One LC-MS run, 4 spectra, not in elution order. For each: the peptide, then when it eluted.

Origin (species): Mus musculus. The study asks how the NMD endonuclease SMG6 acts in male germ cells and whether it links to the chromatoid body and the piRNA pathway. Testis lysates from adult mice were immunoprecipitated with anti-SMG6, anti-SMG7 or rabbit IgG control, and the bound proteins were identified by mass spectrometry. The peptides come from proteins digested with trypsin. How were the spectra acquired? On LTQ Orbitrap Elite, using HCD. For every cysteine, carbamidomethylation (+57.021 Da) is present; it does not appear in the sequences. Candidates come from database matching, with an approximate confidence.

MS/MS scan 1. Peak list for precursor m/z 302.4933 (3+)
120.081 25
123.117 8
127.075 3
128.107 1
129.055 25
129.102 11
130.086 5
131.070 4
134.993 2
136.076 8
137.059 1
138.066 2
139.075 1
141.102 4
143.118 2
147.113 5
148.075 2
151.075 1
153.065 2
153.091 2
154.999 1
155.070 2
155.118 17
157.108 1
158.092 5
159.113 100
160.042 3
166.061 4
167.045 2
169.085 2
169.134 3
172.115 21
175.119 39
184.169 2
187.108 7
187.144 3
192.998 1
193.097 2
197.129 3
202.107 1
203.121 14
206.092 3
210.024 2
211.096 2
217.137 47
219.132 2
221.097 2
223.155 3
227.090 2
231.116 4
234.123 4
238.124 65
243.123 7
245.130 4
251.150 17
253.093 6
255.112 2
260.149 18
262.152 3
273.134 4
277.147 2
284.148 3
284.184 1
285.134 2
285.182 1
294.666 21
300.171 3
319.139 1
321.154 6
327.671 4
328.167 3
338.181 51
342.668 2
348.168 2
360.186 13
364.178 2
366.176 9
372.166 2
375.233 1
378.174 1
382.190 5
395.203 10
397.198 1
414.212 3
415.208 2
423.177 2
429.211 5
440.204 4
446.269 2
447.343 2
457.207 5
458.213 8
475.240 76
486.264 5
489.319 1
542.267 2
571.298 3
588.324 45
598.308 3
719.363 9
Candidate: SVMLHYR (99%)
Fragment annotation: [(175.119, "y1"), (338.181, "y2"), (475.240, "y3"), (238.124, "y3(2+)"), (588.324, "y4"), (294.666, "y4(2+)"), (719.363, "y5"), (360.186, "y5(2+)"), (187.108, "b2"), (366.176, "b6(2+)"), (157.108, "y1-H2O"), (158.092, "y1-NH3"), (321.154, "y2-NH3"), (458.213, "y3-NH3"), (571.298, "y4-NH3"), (159.113, "a2"), (203.121, "internal VM-CO"), (217.137, "internal ML-CO"), (223.155, "internal LH-CO"), (231.116, "internal VM"), (245.130, "internal ML"), (251.150, "internal LH"), (382.190, "internal MLH"), (414.212, "internal LHY"), (136.076, "Imm-Y")]
Recorded at 11.9 min

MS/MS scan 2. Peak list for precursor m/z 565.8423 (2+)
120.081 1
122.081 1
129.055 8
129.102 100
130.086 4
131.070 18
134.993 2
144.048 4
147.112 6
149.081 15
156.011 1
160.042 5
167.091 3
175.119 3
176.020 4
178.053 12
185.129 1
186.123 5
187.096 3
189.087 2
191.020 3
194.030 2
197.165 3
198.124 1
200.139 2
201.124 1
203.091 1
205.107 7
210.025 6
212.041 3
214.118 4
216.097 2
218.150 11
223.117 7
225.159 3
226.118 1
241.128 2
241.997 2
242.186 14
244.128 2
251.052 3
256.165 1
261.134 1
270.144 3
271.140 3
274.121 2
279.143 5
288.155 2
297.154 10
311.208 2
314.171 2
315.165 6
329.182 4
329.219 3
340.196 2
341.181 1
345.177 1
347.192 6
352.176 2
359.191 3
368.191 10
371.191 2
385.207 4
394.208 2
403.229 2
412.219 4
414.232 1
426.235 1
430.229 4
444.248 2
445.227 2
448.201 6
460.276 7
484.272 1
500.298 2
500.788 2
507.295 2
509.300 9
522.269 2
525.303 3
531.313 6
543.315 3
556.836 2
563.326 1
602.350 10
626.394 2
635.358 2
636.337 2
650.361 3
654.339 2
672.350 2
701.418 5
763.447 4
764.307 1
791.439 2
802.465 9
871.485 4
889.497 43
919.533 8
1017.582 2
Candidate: LKSTVAALEAK (99%)
Fragment annotation: [(147.112, "y1"), (218.150, "y2"), (347.192, "y3"), (460.276, "y4"), (531.313, "y5"), (602.350, "y6"), (701.418, "y7"), (802.465, "y8"), (889.497, "y9"), (509.300, "y10(2+)"), (242.186, "b2"), (329.219, "b3"), (129.102, "y1-H2O"), (130.086, "y1-NH3"), (200.139, "y2-H2O"), (201.124, "y2-NH3"), (329.182, "y3-H2O"), (871.485, "y9-H2O"), (500.298, "y10-H2O(2+)"), (500.788, "y10-NH3(2+)"), (225.159, "b2-NH3"), (311.208, "b3-H2O"), (256.165, "b5-H2O(2+)"), (484.272, "b10-NH3(2+)"), (556.836, "prec-H2O(2+)"), (270.144, "internal STV-H2O"), (288.155, "internal STV"), (314.171, "internal ALE"), (359.191, "internal STVA"), (385.207, "internal AALE")]
Recorded at 12.1 min

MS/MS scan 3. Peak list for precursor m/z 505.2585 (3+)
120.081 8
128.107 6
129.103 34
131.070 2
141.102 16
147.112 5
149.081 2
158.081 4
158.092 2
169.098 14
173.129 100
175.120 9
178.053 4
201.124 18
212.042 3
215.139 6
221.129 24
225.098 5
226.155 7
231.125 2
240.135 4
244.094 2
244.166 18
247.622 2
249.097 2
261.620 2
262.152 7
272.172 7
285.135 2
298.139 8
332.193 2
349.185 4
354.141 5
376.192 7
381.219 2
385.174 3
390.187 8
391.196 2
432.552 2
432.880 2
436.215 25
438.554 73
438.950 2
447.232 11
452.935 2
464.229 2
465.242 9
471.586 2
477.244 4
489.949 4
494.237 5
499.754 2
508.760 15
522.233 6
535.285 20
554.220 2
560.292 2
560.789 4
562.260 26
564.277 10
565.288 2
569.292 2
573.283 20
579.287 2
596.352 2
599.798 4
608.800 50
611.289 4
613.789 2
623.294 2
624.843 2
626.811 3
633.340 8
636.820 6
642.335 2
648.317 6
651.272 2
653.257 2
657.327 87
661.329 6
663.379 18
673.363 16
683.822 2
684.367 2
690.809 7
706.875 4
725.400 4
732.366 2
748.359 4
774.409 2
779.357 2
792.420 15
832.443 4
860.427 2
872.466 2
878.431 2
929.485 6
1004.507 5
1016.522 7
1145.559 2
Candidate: TVPAESHEKVSSSR (99%)
Fragment annotation: [(175.120, "y1"), (262.152, "y2"), (349.185, "y3"), (436.215, "y4"), (535.285, "y5"), (663.379, "y6"), (332.193, "y6(2+)"), (792.420, "y7"), (929.485, "y8"), (465.242, "y8(2+)"), (1016.522, "y9"), (508.760, "y9(2+)"), (1145.559, "y10"), (573.283, "y10(2+)"), (608.800, "y11(2+)"), (657.327, "y12(2+)"), (438.554, "y12(3+)"), (201.124, "b2"), (626.811, "b12(2+)"), (158.092, "y1-NH3"), (774.409, "y7-H2O"), (499.754, "y9-H2O(2+)"), (564.277, "y10-H2O(2+)"), (599.798, "y11-H2O(2+)"), (648.317, "y12-H2O(2+)"), (661.329, "b13-H2O(2+)"), (173.129, "a2"), (141.102, "internal PA-CO"), (169.098, "internal PA"), (225.098, "internal SH"), (298.139, "internal PAE"), (354.141, "internal ESH"), (385.174, "internal PAES"), (522.233, "internal PAESH"), (651.272, "internal PAESHE")]
Recorded at 6.5 min

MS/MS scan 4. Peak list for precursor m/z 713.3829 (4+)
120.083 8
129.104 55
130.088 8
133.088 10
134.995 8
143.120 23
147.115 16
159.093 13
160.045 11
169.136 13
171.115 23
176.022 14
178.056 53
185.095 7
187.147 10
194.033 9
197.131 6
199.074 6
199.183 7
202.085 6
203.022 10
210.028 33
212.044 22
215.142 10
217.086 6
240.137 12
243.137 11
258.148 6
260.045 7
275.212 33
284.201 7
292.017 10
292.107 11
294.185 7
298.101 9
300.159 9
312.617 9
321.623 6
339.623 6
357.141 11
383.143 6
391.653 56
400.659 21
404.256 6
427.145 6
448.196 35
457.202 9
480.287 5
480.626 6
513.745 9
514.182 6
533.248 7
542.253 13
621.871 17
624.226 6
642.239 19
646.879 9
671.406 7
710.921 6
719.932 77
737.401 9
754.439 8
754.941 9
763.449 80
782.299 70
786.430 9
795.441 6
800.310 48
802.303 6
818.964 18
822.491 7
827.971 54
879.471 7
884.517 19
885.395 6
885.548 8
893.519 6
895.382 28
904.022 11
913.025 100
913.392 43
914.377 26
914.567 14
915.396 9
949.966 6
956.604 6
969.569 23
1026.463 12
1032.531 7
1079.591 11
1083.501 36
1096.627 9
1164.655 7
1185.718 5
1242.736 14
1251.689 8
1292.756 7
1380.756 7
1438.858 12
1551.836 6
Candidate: HCESQASLLGLESPVGTQSRPVLEKK (90%)
Fragment annotation: [(147.115, "y1"), (275.212, "y2"), (404.256, "y3"), (956.604, "y8"), (1185.718, "y10"), (1242.736, "y11"), (621.871, "y11(2+)"), (671.406, "y12(2+)"), (1438.858, "y13"), (719.932, "y13(2+)"), (480.287, "y13(3+)"), (763.449, "y14(2+)"), (827.971, "y15(2+)"), (884.517, "y16(2+)"), (913.025, "y17(2+)"), (969.569, "y18(2+)"), (298.101, "b2"), (427.145, "b3"), (514.182, "b4"), (642.239, "b5"), (321.623, "b5(2+)"), (357.141, "b6(2+)"), (800.310, "b7"), (400.659, "b7(2+)"), (913.392, "b8"), (457.202, "b8(2+)"), (513.745, "b9(2+)"), (1083.501, "b10"), (542.253, "b10(2+)"), (129.104, "y1-H2O"), (130.088, "y1-NH3"), (710.921, "y13-H2O(2+)"), (754.439, "y14-H2O(2+)"), (754.941, "y14-NH3(2+)"), (818.964, "y15-H2O(2+)"), (904.022, "y17-H2O(2+)"), (1096.627, "y21-NH3(2+)"), (624.226, "b5-H2O"), (312.617, "b5-H2O(2+)"), (782.299, "b7-H2O"), (391.653, "b7-H2O(2+)"), (895.382, "b8-H2O"), (448.196, "b8-H2O(2+)"), (533.248, "b10-H2O(2+)"), (885.395, "a8"), (143.120, "internal LG-CO"), (169.136, "internal PV-CO"), (171.115, "internal LG"), (185.095, "internal SP"), (197.131, "internal PV"), (199.074, "internal ES-H2O"), (215.142, "internal LE-CO"), (217.086, "internal ES"), (240.137, "internal EK-H2O"), (243.137, "internal LE"), (258.148, "internal EK"), (284.201, "internal LLG"), (300.159, "internal GLE"), (480.626, "y13(3+) iso1")]
Recorded at 18.7 min